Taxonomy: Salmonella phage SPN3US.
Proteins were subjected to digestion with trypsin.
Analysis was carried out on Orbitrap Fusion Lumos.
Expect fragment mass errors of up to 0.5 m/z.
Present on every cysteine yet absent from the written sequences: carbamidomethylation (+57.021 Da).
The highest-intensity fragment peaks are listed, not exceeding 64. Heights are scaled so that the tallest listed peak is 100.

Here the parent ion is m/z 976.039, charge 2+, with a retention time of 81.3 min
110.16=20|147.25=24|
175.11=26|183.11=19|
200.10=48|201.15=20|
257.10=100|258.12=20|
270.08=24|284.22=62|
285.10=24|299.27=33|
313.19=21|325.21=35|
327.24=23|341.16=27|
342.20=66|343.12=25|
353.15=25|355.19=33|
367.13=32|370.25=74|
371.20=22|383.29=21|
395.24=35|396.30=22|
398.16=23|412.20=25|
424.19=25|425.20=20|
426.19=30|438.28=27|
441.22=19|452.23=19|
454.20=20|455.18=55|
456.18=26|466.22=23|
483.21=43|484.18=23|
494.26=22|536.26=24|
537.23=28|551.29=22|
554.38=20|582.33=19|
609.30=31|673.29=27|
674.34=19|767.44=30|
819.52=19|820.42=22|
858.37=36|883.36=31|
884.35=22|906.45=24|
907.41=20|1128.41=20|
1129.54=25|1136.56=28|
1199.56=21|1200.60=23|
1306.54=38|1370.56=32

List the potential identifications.
  AQGLLVGLASASPLHM[Oxidation]LEK (near certain, 99%)

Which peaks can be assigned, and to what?
257.10 b3
370.25 b4
342.20 a4
200.10 b2
483.21 b5
883.36 y7
673.29 y5
353.15 b4-NH3
536.26 y4
466.22 b5-NH3
884.35 y7 iso1
1199.56 y11
1128.41 y10
554.38 a6
110.16 Imm-H
183.11 b2-NH3
582.33 b6